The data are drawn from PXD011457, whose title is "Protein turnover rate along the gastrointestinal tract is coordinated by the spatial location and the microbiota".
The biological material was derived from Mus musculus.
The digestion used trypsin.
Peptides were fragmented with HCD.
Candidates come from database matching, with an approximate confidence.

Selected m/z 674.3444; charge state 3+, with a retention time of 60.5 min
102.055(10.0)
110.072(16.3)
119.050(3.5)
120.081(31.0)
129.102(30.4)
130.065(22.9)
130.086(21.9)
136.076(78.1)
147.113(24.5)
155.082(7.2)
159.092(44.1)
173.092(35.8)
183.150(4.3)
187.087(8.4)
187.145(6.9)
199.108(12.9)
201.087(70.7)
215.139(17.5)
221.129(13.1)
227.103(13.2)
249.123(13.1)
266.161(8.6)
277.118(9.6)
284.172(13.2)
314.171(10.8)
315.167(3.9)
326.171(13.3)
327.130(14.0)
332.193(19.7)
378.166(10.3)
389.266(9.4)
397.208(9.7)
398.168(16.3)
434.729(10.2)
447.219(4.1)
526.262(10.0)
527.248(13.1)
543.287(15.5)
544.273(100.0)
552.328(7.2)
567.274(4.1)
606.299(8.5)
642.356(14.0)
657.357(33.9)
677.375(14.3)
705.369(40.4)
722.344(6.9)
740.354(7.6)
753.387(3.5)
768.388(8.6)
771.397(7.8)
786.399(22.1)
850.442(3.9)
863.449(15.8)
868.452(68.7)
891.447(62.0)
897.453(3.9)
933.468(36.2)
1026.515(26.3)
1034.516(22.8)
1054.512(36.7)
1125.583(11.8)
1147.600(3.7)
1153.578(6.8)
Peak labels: 102.055 is imm. E | 110.072 is imm. H | 120.081 is imm. F | 129.102 is y1-H2O | 130.086 is y1-NH3 | 136.076 is imm. Y | 147.113 is y1 | 159.092 is imm. W | 199.108 is int PE-CO | 221.129 is int TF-CO | 227.103 is int PE | 249.123 is int TF | 266.161 is y2-H2O | 284.172 is y2 | 326.171 is int VPE | 434.729 is y8++ | 526.262 is y5-NH3 | 543.287 is y5 | 606.299 is b5 | 642.356 is y6 | 677.375 is a6 | 705.369 is b6 | 753.387 is y7-H2O | 771.397 is y7 | 850.442 is y8-H2O | 863.449 is a7 | 868.452 is y8 | 891.447 is b7 | 1026.515 is a8 | 1054.512 is b8 | 1125.583 is a9 | 1153.578 is b9
Interpretation: NRTFSVWYVPEVTGTHK
Confidence: 0.99
Also possible: none
Modified residues: none; Bond coverage: 10 of 16; Source protein: Filamin-A (Flna, Q8BTM8); Location: 339-355; Observed mass: 2020.011 Da